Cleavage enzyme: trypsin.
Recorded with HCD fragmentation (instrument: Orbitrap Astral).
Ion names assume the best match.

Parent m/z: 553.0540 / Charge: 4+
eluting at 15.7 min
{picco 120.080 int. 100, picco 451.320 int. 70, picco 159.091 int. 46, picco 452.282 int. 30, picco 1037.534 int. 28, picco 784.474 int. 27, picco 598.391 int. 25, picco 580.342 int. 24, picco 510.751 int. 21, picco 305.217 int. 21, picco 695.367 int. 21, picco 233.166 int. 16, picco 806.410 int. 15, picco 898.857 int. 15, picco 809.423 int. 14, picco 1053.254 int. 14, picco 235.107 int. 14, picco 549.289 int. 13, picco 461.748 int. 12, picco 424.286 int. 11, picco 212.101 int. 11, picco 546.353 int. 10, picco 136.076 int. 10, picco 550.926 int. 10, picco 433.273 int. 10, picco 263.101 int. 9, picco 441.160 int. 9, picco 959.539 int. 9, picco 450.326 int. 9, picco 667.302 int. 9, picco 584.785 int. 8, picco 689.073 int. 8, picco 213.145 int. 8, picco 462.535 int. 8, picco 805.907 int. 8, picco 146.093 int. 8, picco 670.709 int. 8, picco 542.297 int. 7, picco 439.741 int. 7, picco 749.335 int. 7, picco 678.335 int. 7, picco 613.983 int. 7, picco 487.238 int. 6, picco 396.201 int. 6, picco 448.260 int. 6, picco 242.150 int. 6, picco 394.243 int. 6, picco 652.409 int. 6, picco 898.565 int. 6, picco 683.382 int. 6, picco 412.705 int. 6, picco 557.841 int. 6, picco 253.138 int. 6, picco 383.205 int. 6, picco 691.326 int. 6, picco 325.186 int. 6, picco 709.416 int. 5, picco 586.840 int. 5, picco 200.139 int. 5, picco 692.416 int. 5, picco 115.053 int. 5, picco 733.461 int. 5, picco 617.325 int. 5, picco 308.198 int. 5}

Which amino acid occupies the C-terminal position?
Residue: lysine (K).

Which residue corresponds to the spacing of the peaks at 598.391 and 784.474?
The spacing of 186.083 matches tryptophan (W), whose residue mass is 186.079.

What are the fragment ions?
y1 at 451.320, y2 at 598.391, y3 at 784.474, y6²⁺ at 586.840, b1 at 452.282, b2 at 580.342, b3 at 695.367, b4 at 809.423, b6 at 1037.534, y4-NH3²⁺ at 448.260, b3-NH3 at 678.335, a1 at 424.286, internal DF-CO at 235.107, internal IQ at 242.150, internal DF at 263.101, imm F at 120.080, imm W at 159.091, tag ion at 305.217

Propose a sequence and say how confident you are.
[TMTpro]-FQDNLDFIQWFK[TMTpro] [very high]